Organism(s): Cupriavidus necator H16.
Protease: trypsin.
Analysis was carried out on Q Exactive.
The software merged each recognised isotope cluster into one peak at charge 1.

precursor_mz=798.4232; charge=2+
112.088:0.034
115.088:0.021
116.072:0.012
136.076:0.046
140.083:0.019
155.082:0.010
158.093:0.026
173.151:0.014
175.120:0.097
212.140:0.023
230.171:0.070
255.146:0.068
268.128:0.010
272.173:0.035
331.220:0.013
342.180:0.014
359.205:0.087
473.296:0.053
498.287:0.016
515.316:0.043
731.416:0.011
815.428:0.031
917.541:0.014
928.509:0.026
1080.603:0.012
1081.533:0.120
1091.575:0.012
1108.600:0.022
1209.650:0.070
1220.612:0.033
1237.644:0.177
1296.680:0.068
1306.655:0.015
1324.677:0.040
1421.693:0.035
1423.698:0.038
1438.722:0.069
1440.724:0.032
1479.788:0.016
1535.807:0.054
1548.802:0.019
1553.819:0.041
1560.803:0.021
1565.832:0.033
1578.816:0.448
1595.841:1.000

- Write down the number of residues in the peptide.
  11 residues long.

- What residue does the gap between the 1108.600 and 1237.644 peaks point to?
  Taking the difference yields 129.044, in agreement with glutamate (E), residue mass 129.043.

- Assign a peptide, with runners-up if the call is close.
  1. [+229.1629]-ERPGYIYESPR 90%
2. [+229.1629]-REPGYIYESPR 5%
The order of two neighbouring residues is in doubt.

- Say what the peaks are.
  {"112.088": "immonium R-NH3", "136.076": "immonium Y", "158.093": "y1-NH3", "175.120": "y1", "230.171": "cleaved tag", "255.146": "y2-NH3", "272.173": "y2", "331.220": "a1", "342.180": "y3-NH3", "359.205": "y3", "498.287": "b2-NH3", "515.316": "b2", "815.428": "b5-NH3", "928.509": "b6-NH3", "1080.603": "a7", "1081.533": "y9", "1091.575": "b7-NH3", "1108.600": "b7", "1209.650": "a8", "1220.612": "b8-NH3", "1237.644": "b8", "1296.680": "a9", "1306.655": "b9-H2O", "1324.677": "b9", "1595.841": "prec"}

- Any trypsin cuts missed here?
  It has none.

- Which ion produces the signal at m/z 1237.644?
  Ion: b8. m/z: 1237.644. Corresponds to the first 8 residues (ERPGYIYE), charge 1+.

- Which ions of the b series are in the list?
  b2, b7, b8 and b9.

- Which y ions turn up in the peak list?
  y1, y2, y3 and y9.